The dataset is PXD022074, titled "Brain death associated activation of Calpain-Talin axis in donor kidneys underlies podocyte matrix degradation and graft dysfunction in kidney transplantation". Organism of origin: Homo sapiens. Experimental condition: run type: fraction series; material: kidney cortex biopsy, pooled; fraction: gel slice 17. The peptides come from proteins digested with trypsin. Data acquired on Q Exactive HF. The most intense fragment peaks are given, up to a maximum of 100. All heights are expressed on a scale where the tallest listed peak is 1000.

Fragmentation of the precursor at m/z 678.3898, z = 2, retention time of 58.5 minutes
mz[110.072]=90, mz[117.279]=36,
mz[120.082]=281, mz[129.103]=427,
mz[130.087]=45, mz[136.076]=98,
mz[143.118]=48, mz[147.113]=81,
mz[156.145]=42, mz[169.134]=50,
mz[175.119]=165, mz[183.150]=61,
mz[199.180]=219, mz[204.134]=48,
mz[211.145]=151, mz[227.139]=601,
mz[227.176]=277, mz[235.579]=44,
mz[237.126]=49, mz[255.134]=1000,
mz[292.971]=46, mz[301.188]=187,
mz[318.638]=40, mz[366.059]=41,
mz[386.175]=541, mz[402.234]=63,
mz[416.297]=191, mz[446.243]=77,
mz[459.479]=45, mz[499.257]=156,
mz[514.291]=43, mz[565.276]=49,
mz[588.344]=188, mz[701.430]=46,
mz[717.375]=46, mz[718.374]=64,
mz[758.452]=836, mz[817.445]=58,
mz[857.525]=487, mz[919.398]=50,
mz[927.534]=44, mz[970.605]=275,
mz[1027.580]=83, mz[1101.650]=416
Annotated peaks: y1 +R at 175.12, y3 +KI at 416.30, y5 +GD at 588.34, y6 +I at 701.43, y7 +G at 758.45, y8 +V at 857.53, y9 +L at 970.61, y10 +M at 1101.65, b2 +[Delta:H(2)C(2)]-EV at 255.13, b3 +M at 386.18, b4 +L at 499.26, y4-NH3 at 514.29, b2-H2O at 237.13, a2 at 227.14
Proposed peptide: [Delta:H(2)C(2)]-EVMLVGIGDKIR
P(correct): 85%
Competing matches: none found
Modified residues: an acetaldehyde adduct on the N-terminus
Monoisotopic mass: 1354.7643 Da
Mass error: +0.6 ppm
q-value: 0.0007
Neutral mass: 1354.765 Da